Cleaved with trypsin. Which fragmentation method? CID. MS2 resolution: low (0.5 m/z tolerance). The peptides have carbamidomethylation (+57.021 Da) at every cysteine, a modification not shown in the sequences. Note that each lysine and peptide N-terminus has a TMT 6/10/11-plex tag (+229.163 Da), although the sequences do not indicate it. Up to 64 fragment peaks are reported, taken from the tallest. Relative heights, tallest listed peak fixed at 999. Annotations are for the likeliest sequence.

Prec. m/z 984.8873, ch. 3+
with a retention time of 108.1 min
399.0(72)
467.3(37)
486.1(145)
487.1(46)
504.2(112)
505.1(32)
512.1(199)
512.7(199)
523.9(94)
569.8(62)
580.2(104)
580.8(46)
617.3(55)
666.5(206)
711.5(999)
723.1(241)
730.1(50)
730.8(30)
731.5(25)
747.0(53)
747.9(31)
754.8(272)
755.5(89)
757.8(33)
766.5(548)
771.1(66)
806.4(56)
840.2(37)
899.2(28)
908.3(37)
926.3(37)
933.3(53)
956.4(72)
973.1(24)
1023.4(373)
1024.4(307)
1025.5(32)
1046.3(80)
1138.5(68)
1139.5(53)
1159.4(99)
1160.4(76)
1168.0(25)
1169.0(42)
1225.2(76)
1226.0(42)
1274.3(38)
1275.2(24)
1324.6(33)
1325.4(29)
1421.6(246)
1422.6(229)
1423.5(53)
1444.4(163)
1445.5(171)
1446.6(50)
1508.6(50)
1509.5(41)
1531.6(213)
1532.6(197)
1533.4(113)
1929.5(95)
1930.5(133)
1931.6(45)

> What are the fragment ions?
{"504.2": "y2", "617.3": "y3", "926.3": "y6", "1023.4": "y7", "512.7": "y7++", "1138.5": "y8", "569.8": "y8++", "1324.6": "y9", "1421.6": "y10", "711.5": "y10++", "1508.6": "y11", "754.8": "y11++", "747.0": "b5", "933.3": "b6", "1046.3": "b7", "523.9": "b7++", "1159.4": "b8", "580.2": "b8++", "1274.3": "b9", "1444.4": "b11", "723.1": "b11++", "1531.6": "b12", "766.5": "b12++", "1929.5": "b15", "1225.2": "b20++", "486.1": "y2-H2O", "956.4": "b15-H2O++", "505.1": "y2 isotope", "747.9": "b5 isotope", "1024.4": "y7 isotope", "1139.5": "y8 isotope", "1160.4": "b8 isotope", "1275.2": "b9 isotope", "1325.4": "y9 isotope", "1422.6": "y10 isotope", "1445.5": "b11 isotope", "1509.5": "y11 isotope", "1532.6": "b12 isotope", "1930.5": "b15 isotope"}

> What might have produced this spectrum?
TTSEVWLIDGLSPWDPPVLIQK
Confidence in the match: near certain

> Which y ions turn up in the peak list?
y2, y3, y6, y7, y8, y9, y10 and y11.

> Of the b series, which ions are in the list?
b5, b6, b7, b8, b9, b11, b12, b15 and b20.

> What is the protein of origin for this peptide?
Prolyl endopeptidase-like (Prepl, Q8C167), residues 271 to 292.